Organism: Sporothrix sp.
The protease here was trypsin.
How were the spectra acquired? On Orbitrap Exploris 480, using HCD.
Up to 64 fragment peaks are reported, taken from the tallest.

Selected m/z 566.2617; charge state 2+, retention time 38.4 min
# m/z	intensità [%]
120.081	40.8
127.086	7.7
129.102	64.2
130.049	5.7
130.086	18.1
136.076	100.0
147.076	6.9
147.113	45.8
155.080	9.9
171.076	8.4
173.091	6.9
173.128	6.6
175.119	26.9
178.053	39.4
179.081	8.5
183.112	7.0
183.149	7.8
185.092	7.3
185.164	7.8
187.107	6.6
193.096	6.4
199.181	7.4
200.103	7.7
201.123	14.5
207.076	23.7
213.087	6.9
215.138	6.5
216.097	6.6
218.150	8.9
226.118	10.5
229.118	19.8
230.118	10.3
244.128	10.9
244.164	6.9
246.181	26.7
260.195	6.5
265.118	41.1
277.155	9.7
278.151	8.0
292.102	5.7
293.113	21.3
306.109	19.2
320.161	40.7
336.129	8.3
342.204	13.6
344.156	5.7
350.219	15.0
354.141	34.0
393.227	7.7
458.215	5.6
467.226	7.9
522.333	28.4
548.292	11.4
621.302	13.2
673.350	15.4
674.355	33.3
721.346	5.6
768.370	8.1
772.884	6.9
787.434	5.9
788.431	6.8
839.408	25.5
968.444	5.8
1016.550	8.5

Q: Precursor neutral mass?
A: 1130.509 Da, found by subtracting 1.00728 from the m/z and multiplying the difference by 2.

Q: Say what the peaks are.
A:
136.076 → Imm-Y
129.102 → y1-H2O
147.113 → y1
265.118 → a2
120.081 → Imm-F
839.408 → y7
293.113 → b2
130.086 → y1-NH3
621.302 → y5
768.370 → y6
278.151 → y2
968.444 → y8
344.156 → int(SQQ)

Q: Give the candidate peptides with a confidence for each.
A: YEAFSQQMK
Posterior probability: 99%